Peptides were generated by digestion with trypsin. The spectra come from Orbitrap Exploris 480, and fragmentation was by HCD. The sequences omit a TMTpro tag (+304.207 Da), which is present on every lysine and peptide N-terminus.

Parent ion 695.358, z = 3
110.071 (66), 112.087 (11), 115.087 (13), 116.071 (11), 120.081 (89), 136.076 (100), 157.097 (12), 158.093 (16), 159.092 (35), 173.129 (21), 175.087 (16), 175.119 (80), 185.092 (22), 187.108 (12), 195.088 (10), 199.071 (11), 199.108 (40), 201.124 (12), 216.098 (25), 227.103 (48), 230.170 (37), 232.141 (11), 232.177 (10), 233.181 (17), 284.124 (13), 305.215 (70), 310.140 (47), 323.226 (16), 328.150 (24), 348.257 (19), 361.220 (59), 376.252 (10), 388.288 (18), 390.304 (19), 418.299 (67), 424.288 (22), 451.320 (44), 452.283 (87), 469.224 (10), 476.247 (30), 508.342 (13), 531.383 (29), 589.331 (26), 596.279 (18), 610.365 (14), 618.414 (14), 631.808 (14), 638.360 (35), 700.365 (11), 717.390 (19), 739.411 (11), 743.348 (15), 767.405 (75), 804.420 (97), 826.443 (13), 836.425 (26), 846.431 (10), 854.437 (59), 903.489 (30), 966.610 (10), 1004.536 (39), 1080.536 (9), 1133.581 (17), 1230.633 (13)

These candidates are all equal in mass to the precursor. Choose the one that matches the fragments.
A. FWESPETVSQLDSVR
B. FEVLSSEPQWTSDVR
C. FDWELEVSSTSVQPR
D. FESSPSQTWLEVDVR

A, i.e. FWESPETVSQLDSVR. Count the b and y ions that match: 15 for A, 3 for B, 2 for C and 2 for D.

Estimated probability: 99%
What each peak is:
175.119 → y1
361.220 → y3
476.247 → y4
589.331 → y5
717.390 → y6
804.420 → y7
903.489 → y8
1004.536 → y9
1133.581 → y10
1230.633 → y11
452.283 → b1
638.360 → b2
767.405 → b3
854.437 → b4
1080.536 → b6
158.093 → y1-17
700.365 → y6-17
836.425 → b4-18
424.288 → a1
610.365 → a2
739.411 → a3
826.443 → a4
157.097 → int(SP-28)
173.129 → int(TV-28)
185.092 → int(SP)
187.108 → int(VS)
199.108 → int(PE-28)
201.124 → int(TV)
216.098 → int(SQ)
227.103 → int(PE)
310.140 → int(PET-18)
328.150 → int(PET)
112.087 → R-17 immonium
120.081 → F immonium
159.092 → W immonium
305.215 → intact tag